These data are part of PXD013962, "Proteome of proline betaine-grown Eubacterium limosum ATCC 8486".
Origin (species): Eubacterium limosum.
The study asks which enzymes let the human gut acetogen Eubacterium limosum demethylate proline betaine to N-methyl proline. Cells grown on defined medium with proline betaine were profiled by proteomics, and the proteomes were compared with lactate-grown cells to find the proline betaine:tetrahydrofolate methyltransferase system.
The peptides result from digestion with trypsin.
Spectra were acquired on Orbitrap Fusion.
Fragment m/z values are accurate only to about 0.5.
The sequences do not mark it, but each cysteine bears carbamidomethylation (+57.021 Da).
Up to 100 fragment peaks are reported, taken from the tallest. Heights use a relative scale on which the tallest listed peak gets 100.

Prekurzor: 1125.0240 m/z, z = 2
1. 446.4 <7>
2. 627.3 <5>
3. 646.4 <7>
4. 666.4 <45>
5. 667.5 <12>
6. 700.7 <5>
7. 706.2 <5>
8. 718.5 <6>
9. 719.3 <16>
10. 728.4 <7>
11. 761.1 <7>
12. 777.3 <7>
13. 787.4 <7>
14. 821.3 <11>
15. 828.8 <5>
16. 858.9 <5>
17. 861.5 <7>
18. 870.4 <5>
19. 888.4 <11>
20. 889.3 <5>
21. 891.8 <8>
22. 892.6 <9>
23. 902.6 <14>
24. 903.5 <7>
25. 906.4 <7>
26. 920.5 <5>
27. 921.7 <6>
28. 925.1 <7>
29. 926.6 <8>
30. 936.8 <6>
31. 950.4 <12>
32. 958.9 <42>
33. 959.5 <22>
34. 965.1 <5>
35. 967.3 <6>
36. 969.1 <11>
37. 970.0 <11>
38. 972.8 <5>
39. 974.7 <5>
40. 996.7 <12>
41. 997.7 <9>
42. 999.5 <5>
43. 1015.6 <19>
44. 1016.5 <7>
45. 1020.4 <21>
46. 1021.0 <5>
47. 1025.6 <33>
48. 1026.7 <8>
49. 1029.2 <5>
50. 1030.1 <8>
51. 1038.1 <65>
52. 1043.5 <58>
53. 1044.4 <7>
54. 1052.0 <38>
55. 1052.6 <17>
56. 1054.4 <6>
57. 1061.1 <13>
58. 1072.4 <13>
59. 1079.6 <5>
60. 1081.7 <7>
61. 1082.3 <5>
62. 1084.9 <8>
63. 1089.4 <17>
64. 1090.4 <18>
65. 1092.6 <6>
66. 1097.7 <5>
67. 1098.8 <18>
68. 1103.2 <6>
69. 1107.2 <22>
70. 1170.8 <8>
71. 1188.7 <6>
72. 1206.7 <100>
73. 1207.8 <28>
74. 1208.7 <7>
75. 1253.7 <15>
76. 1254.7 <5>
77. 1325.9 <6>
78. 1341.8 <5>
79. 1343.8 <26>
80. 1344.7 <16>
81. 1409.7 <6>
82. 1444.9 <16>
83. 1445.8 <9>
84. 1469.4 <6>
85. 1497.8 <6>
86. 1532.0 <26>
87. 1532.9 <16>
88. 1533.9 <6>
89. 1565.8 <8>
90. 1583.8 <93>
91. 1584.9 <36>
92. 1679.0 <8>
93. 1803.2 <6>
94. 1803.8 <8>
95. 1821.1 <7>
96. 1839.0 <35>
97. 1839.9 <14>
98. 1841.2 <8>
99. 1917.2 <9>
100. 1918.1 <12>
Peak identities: 446.4 y(3) +LWK | 666.4 y(5) +GY | 996.7 y(8) +SQD | 1206.7 y(10) +PL | 1343.8 y(11) +H | 1444.9 y(12) +T | 1532.0 y(13) +S | 1679.0 y(14) +F | 1839.0 y(15) +C | 1038.1 y(17)^2 +HV | 1081.7 y(18)^2 +S | 718.5 b(6) | 906.4 b(8) +ST | 1043.5 b(9) +H | 1253.7 b(11) +PL | 1583.8 b(14) +SQD | 1803.8 b(16) +GY | 902.6 b(16)^2 | 958.9 b(17)^2 +L | 1052.0 b(18)^2 +W | 892.6 y(7)-NH3 | 1092.6 y(9)-NH3 | 1188.7 y(10)-H2O | 1325.9 y(11)-H2O | 787.4 b(7)-H2O | 888.4 b(8)-H2O | 1565.8 b(14)-H2O | 667.5 y(5) isotope | 889.3 b(8)-H2O isotope | 997.7 y(8) isotope | 1044.4 b(9) isotope | 1207.8 y(10) isotope | 1254.7 b(11) isotope | 1344.7 y(11) isotope | 1445.8 y(12) isotope | 1532.9 y(13) isotope | 1584.9 b(14) isotope | 1839.9 y(15) isotope
Sequences that fit:
1. SSHVCFSTHPLSQDGYLWK - 0.99
PTMs: only the fixed ones; Matched intensity: 60%; Cleavages seen: 13 of 18; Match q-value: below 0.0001